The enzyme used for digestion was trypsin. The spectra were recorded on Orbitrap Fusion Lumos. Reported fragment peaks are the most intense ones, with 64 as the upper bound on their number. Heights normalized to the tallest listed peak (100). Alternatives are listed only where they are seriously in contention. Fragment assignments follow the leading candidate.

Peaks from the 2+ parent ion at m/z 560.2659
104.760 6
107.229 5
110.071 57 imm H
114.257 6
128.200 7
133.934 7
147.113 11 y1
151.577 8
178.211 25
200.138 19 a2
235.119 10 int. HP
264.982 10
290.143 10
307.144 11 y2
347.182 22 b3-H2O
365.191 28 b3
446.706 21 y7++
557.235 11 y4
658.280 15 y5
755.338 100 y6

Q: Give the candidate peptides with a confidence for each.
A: NLHPTYSC(cam)K
Probability: 0.99

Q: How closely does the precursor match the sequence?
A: The calculated m/z is 560.2662, so the error is -0.6 ppm.

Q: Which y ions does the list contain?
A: y1, y2, y4, y5, y6 and y7.

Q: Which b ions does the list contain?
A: b3.

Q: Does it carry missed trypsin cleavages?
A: None present.